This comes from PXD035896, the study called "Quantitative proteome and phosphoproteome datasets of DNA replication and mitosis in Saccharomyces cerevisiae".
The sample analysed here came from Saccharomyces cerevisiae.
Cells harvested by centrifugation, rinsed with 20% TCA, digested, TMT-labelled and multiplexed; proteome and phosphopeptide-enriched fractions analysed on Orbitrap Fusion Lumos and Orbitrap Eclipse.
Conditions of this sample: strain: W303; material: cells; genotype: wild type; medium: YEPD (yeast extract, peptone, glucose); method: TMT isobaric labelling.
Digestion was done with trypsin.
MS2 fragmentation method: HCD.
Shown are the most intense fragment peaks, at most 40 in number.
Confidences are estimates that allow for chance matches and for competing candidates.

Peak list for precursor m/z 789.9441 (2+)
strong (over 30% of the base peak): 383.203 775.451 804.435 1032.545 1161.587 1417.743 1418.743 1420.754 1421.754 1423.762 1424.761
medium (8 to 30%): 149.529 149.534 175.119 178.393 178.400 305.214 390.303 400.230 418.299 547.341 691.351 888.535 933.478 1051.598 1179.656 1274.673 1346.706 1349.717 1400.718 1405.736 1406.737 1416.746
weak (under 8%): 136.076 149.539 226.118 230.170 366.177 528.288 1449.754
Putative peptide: [+304.2071]-IEVEIYQPQR
Reliability: confident, 99%
Modifications: a TMTpro tag on the N-terminus | Calculated mass: 1577.8738 Da | Mass error: -0.1 ppm | Matched intensity: 38% | Cleavages seen: 8 of 9 | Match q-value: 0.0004 | Source protein: RNA annealing protein YRA2 (YRA2, P36036) | Protein positions: 131-140 | Organism: Saccharomyces cerevisiae | Observed mass: 1577.874 Da | Order not fixed by the main ion series: P8-Q9
Peak annotations: imm. Y = 136.076 | y1 = 175.119 | cleaved tag = 305.214 | y3-NH3 = 383.203 | a1 = 390.303 | y3 = 400.230 | b1 = 418.299 | y4 = 528.288 | b2 = 547.341 | y5 = 691.351 | b4 = 775.451 | y6 = 804.435 | b5 = 888.535 | y7 = 933.478 | y8 = 1032.545 | b6 = 1051.598 | y9 = 1161.587 | b7 = 1179.656